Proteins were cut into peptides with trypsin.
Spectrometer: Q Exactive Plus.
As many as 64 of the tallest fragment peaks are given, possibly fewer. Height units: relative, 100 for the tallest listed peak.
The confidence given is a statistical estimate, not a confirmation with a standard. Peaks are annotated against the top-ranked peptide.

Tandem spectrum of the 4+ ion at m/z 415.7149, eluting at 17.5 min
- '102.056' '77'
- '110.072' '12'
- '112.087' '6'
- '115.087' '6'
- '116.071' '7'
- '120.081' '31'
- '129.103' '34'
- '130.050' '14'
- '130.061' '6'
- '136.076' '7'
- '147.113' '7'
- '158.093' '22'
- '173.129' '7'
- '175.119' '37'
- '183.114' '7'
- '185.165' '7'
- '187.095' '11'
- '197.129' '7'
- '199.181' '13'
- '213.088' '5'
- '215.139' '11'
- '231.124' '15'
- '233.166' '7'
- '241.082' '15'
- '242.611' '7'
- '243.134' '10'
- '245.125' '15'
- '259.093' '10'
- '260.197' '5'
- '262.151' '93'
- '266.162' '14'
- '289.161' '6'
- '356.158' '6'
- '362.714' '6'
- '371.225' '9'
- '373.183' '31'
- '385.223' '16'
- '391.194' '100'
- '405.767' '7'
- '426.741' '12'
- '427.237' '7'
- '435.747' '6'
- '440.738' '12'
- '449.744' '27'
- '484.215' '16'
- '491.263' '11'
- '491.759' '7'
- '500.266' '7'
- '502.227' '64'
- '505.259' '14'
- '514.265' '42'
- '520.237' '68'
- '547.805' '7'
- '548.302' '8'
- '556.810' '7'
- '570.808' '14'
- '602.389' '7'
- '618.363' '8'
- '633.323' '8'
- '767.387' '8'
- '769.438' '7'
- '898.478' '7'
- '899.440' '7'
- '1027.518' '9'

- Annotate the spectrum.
  y1+ at 175.119, y2+ at 262.151, y3+ at 391.194, y4+ at 520.237, y5+ at 633.323, b2+ at 266.162, b6+ at 769.438, b6++ at 385.223, b7+ at 898.478, b7++ at 449.744, b8+ at 1027.518, b8++ at 514.265, b9++ at 570.808, y1-NH3+ at 158.093, y2-NH3+ at 245.125, y3-H2O+ at 373.183, y3-H2O++ at 187.095, y4-H2O+ at 502.227, b7-H2O++ at 440.738, b8-H2O++ at 505.259, internal-LE-CO at 215.139, internal-EE-H2O at 241.082, internal-LE at 243.134, internal-EE at 259.093, immonium E at 102.056, immonium H at 110.072, immonium R-NH3 at 112.087, immonium F at 120.081

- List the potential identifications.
  KHKDFLEELEESR
Conf.: 99%

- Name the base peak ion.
  The peak at m/z 391.194 is the ion y3+, which here means the last 3 residues (ESR), charge 1+.